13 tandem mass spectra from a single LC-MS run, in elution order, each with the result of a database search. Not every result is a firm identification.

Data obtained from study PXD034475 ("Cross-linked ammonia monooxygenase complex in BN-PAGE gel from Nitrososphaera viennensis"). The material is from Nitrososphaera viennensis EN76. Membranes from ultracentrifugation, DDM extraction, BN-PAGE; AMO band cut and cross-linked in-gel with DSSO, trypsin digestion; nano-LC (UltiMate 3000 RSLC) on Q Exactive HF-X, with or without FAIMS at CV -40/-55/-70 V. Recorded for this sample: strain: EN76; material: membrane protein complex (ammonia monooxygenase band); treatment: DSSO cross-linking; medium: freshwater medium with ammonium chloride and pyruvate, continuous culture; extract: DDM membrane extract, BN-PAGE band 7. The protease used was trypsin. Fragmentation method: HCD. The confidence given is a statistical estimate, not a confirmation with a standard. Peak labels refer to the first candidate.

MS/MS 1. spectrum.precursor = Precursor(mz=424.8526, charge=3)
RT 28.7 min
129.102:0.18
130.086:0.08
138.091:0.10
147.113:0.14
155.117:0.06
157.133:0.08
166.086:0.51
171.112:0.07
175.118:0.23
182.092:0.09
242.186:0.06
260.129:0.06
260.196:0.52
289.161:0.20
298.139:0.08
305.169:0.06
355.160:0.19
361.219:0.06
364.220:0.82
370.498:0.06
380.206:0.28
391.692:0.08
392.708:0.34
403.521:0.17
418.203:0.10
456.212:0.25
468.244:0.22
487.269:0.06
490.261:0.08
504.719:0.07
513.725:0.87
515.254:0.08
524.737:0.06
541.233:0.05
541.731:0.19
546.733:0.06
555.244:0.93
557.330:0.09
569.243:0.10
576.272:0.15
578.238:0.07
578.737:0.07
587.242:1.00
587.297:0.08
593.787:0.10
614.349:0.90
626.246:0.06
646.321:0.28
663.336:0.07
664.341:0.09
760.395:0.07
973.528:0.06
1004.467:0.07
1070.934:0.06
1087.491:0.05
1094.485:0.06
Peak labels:
mz,ion
175.118,y1
289.161,y2
418.203,y3
260.129,y4(2+)
576.272,y5
760.395,y7
456.212,y8(2+)
513.725,y9(2+)
587.242,y10(2+)
626.246,b5
504.719,y9-18(2+)
555.244,y10-64(2+)
578.238,y10-18(2+)
298.139,b3-64
403.521,p-64(3+)
578.737,y10-18(2+)+i
Potential peptides:
1. VM(+15.99)DELAGTENR and a sodium ion in place of a proton (+21.982 Da), position not fixed by the fragments (0.90)
Protein's organism: Nitrososphaera viennensis

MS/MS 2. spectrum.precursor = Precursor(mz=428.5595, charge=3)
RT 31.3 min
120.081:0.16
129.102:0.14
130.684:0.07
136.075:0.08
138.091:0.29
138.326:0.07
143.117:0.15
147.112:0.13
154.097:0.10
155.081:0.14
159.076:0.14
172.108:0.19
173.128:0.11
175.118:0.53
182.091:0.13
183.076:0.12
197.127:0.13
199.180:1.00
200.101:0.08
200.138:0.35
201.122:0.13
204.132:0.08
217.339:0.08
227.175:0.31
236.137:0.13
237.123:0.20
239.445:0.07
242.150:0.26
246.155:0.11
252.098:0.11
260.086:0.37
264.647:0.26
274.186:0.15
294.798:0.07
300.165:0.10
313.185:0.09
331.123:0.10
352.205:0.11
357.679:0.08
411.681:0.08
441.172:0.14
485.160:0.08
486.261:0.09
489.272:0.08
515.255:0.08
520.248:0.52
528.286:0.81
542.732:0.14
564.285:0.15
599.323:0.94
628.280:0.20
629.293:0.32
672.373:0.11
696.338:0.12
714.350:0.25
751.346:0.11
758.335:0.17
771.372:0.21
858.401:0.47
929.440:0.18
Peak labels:
mz,ion
175.118,y1
274.186,y2
236.137,y4(2+)
528.286,y5
264.647,y5(2+)
599.323,y6
300.165,y6(2+)
714.350,y7
357.679,y7(2+)
771.372,y8
858.401,y9
929.440,y10
227.175,b2
696.338,y7-18
520.248,y11-18(2+)
199.180,a2
159.076,internal-AS
172.108,internal-QA-28
200.101,internal-QA
242.150,internal-LQ
260.086,internal-SGD
313.185,internal-LQA
331.123,internal-ASGD
Potential peptides:
1. LLQASGDAGS(-18.01)QVR (0.80)
2. something unlisted (0.20)

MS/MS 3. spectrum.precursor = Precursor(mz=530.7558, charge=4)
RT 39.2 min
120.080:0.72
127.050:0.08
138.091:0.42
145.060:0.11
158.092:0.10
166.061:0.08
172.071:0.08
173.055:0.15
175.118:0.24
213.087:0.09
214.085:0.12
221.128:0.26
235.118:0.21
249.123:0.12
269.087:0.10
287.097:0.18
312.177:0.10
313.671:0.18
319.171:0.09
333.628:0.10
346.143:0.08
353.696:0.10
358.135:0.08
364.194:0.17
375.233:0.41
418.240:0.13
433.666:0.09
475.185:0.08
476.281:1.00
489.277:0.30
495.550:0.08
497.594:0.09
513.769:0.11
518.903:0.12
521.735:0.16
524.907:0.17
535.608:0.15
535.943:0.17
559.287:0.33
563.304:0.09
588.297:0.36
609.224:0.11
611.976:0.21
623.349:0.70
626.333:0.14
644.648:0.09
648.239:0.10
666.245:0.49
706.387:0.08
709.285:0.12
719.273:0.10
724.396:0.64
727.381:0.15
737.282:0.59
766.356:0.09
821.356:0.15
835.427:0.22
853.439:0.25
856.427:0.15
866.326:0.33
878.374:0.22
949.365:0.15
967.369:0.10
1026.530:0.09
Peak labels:
mz,ion
175.118,y1
319.171,y3
418.240,y4
489.277,y5
626.333,y6
313.671,y6(2+)
727.381,y7
364.194,y7(2+)
856.427,y8
1026.530,y10
513.769,y10(2+)
563.304,y11(2+)
497.594,y14(3+)
535.608,y16(3+)
559.287,y17(3+)
588.297,y18(3+)
611.976,y19(3+)
173.055,b2
287.097,b3
358.135,b4
158.092,y1-17
269.087,b3-18
145.060,a2
535.943,y16(3+)+i
Potential peptides:
1. N(+0.98)GNASAGGHEVVAVETHAVSGR (0.90)
2. NGN(+0.98)ASAGGHEVVAVETHAVSGR (0.10)
Positional isomers that this scan does not fully resolve.
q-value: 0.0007; Protein's organism: Nitrososphaera viennensis

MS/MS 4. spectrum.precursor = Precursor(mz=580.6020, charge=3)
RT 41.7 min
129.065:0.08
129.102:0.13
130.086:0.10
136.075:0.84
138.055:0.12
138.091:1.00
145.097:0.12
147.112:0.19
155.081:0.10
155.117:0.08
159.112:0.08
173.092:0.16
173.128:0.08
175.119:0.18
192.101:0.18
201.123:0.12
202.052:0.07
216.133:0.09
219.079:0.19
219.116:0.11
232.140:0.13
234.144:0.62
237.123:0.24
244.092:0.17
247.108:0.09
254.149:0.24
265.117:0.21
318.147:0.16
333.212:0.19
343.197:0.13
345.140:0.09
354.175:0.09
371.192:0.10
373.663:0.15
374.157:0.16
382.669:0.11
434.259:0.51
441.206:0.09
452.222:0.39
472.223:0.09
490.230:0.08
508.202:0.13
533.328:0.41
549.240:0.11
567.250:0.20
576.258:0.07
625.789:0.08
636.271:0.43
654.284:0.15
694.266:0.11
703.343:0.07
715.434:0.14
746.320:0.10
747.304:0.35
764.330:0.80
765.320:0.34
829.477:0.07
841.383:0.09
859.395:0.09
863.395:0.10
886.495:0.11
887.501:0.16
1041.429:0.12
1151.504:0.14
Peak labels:
mz,ion
175.119,y1
232.140,y2
452.222,y4
549.240,y5
636.271,y6
764.330,y7
382.669,y7(2+)
863.395,y8
1151.504,y12
576.258,y12(2+)
625.789,y13(2+)
173.092,b2
343.197,b4
490.230,b5
703.343,b8
746.320,y7-18
747.304,y7-17
373.663,y7-18(2+)
374.157,y7-17(2+)
567.250,y12-18(2+)
155.081,b2-18
254.149,b3-18
472.223,b5-18
859.395,b10-18
145.097,a2
173.128,internal-TV-28
201.123,internal-TV
219.079,internal-AM(+15.99)
219.116,internal-M(+15.99)V-28
247.108,internal-M(+15.99)V
318.147,internal-VAM(+15.99)
136.075,imm Y
Potential peptides:
1. ATVAM(+15.99)VGGSSVQSN(-17.03)GYGR (0.75)
2. something unlisted (0.25)

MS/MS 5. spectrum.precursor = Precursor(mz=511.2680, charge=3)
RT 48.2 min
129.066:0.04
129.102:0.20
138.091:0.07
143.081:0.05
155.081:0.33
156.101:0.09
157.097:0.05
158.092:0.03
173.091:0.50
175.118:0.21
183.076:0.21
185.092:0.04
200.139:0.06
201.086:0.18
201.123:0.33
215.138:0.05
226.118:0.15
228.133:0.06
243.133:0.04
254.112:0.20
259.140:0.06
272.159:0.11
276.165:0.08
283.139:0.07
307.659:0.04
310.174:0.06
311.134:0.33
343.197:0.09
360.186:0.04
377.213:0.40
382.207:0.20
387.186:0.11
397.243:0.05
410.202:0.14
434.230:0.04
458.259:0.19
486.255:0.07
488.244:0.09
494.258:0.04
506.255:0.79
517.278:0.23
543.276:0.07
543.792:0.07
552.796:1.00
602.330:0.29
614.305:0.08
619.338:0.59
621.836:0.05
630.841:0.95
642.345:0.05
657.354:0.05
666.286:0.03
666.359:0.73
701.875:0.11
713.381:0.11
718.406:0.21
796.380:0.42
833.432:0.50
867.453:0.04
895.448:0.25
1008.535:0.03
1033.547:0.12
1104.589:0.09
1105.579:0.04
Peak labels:
mz,ion
175.118,y1
276.165,y2
377.213,y3
506.255,y4
619.338,y5
310.174,y5(2+)
718.406,y6
833.432,y7
1033.547,y8
517.278,y8(2+)
1104.589,y9
552.796,y9(2+)
602.330,y10(2+)
630.841,y11(2+)
666.359,y12(2+)
701.875,y13(2+)
201.086,b2
158.092,y1-17
259.140,y2-17
360.186,y3-17
488.244,y4-18
543.792,y9-18(2+)
621.836,y11-18(2+)
657.354,y12-18(2+)
183.076,b2-18
254.112,b3-18
311.134,b4-18
410.202,b5-18
796.380,b8-18
895.448,b9-18
1008.535,b10-18
173.091,a2
129.066,internal-AG
129.102,internal-GV-28
143.081,internal-AA
157.097,internal-GV
215.138,internal-LE-28
228.133,internal-AGV
243.133,internal-LE
272.159,internal-AK(+72.02)
387.186,internal-AK(+72.02)D
486.255,internal-VAK(+72.02)D
Potential peptides:
1. EAAGVAK(+72.02)DVLETTR (0.35)
2. something unlisted (0.65)

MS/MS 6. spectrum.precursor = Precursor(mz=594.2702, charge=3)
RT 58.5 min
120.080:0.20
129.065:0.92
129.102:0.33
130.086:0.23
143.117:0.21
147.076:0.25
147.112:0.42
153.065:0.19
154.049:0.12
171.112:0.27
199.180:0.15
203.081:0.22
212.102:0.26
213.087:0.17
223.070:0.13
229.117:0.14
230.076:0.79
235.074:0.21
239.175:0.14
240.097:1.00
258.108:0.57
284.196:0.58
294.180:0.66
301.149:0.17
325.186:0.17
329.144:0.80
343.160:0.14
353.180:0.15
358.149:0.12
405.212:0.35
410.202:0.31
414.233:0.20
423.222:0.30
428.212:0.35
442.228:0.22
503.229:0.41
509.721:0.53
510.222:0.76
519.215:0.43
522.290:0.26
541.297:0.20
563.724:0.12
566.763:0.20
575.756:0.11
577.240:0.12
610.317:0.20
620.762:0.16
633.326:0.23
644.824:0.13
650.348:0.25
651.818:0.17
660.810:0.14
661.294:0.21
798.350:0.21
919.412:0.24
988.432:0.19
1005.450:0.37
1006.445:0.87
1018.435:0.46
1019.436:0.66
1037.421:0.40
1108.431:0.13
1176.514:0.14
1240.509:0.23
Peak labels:
mz,ion
147.112,y1
294.180,y2
423.222,y3
522.290,y4
650.348,y5
610.317,b6
129.102,y1-18
130.086,y1-17
405.212,y3-18
633.326,y5-17
919.412,y8-18
1006.445,y9-18
577.240,y10-18(2+)
1240.509,y11-18
620.762,y11-18(2+)
343.160,internal-DQV
410.202,internal-NN(-17.03)VV
120.080,imm F
Potential peptides:
1. INN(-17.03)VVSM(+15.99)SDGDQVEFK (0.20)
2. IN(-17.03)NVVSM(+15.99)SDGDQVEFK (0.20)
3. something unlisted (0.60)
Positional isomers that this scan does not fully resolve.

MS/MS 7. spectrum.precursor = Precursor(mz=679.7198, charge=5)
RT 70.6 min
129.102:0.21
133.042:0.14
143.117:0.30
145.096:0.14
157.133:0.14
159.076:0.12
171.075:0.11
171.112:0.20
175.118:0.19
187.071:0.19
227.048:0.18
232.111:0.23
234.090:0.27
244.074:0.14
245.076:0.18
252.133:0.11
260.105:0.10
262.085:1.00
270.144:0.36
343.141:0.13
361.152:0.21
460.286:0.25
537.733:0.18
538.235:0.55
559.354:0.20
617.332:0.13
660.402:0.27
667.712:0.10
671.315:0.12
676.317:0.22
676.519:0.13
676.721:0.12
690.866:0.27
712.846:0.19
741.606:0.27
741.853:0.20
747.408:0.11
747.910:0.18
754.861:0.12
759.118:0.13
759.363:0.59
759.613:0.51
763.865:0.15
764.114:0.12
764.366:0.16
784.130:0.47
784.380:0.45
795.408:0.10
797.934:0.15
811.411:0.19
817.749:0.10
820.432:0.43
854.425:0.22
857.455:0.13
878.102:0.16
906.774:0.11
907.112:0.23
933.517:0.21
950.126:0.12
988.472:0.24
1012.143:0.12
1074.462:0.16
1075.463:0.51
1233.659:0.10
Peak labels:
mz,ion
175.118,y1
460.286,y4
559.354,y5
660.402,y6
820.432,y7
933.517,y8
1233.659,y11
617.332,y11(2+)
690.866,y12(2+)
747.408,y13(2+)
797.934,y14(2+)
811.411,y21(3+)
854.425,y22(3+)
878.102,y23(3+)
907.112,y24(3+)
950.126,y25(3+)
988.472,y26(3+)
1012.143,y27(3+)
262.085,b2
361.152,b3
857.455,y15-18(2+)
244.074,b2-18
343.141,b3-18
234.090,a2
676.317,p-17(5+)
143.117,internal-VA-28
159.076,internal-SA
171.112,internal-VA
187.071,internal-AD
232.111,internal-C(+57.02)V-28
245.076,internal-DE
260.105,internal-C(+57.02)V
133.042,imm C(cam)
676.519,p-17(5+)+i
676.721,p-17(5+)+2i
747.910,y13(2+)+i
Potential peptides:
1. TC(+57.02)VADESAEN(-17.03)C(+57.02)DKSLHTLFGDKLC(+57.02)TVATLR (0.60)
2. something unlisted (0.40)

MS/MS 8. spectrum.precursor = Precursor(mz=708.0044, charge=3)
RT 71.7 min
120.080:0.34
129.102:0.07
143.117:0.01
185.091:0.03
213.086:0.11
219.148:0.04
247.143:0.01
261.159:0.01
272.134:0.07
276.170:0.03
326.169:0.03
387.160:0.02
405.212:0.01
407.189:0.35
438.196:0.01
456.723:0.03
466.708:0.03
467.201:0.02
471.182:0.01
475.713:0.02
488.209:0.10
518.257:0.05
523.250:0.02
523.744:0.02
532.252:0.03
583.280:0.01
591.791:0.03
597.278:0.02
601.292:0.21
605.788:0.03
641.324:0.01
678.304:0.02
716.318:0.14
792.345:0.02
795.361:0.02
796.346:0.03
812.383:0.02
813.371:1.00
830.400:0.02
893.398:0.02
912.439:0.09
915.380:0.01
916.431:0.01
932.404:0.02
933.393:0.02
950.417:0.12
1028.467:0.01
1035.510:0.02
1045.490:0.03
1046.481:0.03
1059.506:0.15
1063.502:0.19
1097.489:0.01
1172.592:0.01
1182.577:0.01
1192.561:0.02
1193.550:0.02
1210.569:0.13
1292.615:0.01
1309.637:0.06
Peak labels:
mz,ion
272.134,y2
387.160,y3
488.209,y4
601.292,y5
716.318,y6
813.371,y7
407.189,y7(2+)
912.439,y8
456.723,y8(2+)
1059.506,y9
1172.592,y10
276.170,b2
405.212,b3
678.304,b6
792.345,b7
893.398,b8
950.417,b9
475.713,b9(2+)
1063.502,b10
532.252,b10(2+)
1210.569,b11
605.788,b11(2+)
1309.637,b12
471.182,y4-17
583.280,y5-18
795.361,y7-18
796.346,y7-17
438.196,b8-18(2+)
932.404,b9-18
933.393,b9-17
466.708,b9-18(2+)
467.201,b9-17(2+)
1045.490,b10-18
1046.481,b10-17
523.250,b10-18(2+)
523.744,b10-17(2+)
1192.561,b11-18
1193.550,b11-17
597.278,b11-17(2+)
1292.615,b12-17
1035.510,a10
1182.577,a11
185.091,internal-PD-28
213.086,internal-PD
219.148,internal-FV-28
247.143,internal-FV
261.159,internal-IF
326.169,internal-PDI
120.080,imm F
Potential peptides:
1. FKETGDNTGIFVPDITDN(-17.03)R (0.70)
2. something unlisted (0.30)

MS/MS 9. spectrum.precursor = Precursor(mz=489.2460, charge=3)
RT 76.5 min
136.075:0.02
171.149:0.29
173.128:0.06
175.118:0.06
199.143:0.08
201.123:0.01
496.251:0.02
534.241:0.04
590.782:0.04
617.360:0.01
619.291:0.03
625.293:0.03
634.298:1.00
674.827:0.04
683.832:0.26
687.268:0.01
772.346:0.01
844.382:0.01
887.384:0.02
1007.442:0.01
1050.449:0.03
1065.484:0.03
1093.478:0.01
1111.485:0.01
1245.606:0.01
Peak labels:
mz,ion
175.118,y1
496.251,y4
534.241,y9(2+)
590.782,y10(2+)
634.298,y11(2+)
683.832,y12(2+)
199.143,b2
687.268,y6-17
887.384,y8-17
1050.449,y9-17
625.293,y11-18(2+)
674.827,y12-18(2+)
171.149,a2
173.128,internal-SI-28
201.123,internal-SI
136.075,imm Y
Potential peptides:
1. VVSIYSLGESSFR with a sodium ion in place of a proton (+21.982 Da); the site is not settled (0.90)
Protein's organism: Nitrososphaera viennensis

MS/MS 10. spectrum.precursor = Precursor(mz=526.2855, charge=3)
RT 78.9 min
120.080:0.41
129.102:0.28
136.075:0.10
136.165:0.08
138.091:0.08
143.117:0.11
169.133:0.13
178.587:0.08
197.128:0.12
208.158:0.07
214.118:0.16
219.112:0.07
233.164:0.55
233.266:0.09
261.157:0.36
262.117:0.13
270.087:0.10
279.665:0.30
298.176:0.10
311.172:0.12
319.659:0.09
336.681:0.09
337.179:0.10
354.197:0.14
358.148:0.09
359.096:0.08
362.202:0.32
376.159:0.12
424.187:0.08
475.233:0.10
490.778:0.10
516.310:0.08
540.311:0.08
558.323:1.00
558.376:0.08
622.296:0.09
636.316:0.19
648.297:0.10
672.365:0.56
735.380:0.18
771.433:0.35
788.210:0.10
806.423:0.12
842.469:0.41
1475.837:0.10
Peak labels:
mz,ion
362.202,y3
558.323,y5
279.665,y5(2+)
672.365,y6
771.433,y7
842.469,y8
261.157,b2
636.316,b5
735.380,b6
806.423,b7
129.102,y1-18
540.311,y5-18
233.164,a2
169.133,internal-PV-28
197.128,internal-PV
214.118,internal-NV
219.112,internal-FA
262.117,internal-AW(+3.99)
298.176,internal-PVT
311.172,internal-VNP
376.159,internal-AW(+3.99)N
120.080,imm F
Potential peptides:
1. LFAW(+3.99)NVAVNPVTNK (0.80)
2. something unlisted (0.20)

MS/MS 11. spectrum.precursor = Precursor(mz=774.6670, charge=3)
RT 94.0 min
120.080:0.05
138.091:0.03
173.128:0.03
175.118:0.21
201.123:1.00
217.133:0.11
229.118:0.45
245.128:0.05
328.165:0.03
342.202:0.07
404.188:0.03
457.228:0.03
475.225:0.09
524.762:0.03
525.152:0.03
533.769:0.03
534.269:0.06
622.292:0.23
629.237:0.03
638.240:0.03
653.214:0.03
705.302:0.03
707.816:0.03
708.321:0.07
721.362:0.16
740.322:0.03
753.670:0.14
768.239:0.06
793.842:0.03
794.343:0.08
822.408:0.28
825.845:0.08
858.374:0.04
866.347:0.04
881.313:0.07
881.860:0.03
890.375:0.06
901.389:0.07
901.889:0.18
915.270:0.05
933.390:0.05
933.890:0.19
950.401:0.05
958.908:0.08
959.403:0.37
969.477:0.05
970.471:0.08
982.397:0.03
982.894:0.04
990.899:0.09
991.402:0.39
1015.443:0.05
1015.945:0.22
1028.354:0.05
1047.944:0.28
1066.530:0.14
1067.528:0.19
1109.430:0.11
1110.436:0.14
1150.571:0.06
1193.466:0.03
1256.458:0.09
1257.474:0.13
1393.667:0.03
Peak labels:
mz,ion
175.118,y1
404.188,y3
475.225,y4
622.292,y5
721.362,y6
822.408,y7
969.477,y8
1066.530,y9
533.769,y9(2+)
825.845,y15(2+)
933.390,y17(2+)
990.899,y18(2+)
229.118,b2
342.202,b3
457.228,b4
1109.430,b11
1256.458,b12
524.762,y9-18(2+)
793.842,y15-64(2+)
901.389,y17-64(2+)
958.908,y18-64(2+)
982.397,y18-17(2+)
201.123,a2
217.133,internal-PF-28
245.128,internal-PF
120.080,imm F
982.894,y18-17(2+)+i
1110.436,b11+i
Potential peptides:
1. DIIDSQGDAGDM(+15.99)PFTVFANDR + a sodium ion in place of a proton (+21.982 Da) (site open) (0.90)
Protein's organism: Nitrososphaera viennensis

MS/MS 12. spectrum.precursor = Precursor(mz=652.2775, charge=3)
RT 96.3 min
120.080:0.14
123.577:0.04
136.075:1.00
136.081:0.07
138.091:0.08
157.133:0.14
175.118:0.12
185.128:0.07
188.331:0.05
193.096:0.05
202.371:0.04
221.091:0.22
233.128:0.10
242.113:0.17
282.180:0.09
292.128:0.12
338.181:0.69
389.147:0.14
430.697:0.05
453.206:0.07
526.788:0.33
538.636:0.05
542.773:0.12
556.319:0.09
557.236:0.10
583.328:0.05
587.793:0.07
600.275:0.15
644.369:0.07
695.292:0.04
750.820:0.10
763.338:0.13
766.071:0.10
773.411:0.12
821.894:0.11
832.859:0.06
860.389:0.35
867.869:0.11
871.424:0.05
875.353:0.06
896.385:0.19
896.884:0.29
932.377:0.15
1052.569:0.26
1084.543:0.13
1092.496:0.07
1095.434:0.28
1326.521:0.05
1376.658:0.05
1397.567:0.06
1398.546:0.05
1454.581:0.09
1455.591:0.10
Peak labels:
mz,ion
175.118,y1
338.181,y2
453.206,y3
600.275,y4
763.338,y5
860.389,y6
430.697,y6(2+)
750.820,y11(2+)
867.869,y13(2+)
896.385,y14(2+)
221.091,b2
292.128,b3
1095.434,b9
193.096,a2
120.080,imm F
136.075,imm Y
896.884,y14(2+)+i
Potential peptides:
1. YGAYLNEFDPYFDYR + a sodium ion in place of a proton (+21.982 Da) (site open) (0.90)
Protein's organism: Nitrososphaera viennensis

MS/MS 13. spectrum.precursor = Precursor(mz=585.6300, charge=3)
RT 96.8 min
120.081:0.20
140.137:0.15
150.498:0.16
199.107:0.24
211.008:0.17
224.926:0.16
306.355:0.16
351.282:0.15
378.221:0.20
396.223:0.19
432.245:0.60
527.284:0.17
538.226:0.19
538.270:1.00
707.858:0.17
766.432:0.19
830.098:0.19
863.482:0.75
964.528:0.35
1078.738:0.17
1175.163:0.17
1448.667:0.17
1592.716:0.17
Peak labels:
mz,ion
766.432,y7
863.482,y8
432.245,y8(2+)
964.528,y9
707.858,y13(2+)
538.270,y15(3+)
120.081,imm F
Potential peptides:
1. AAPTFDSTTPANAHVVR (0.90)
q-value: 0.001; Protein's organism: Nitrososphaera viennensis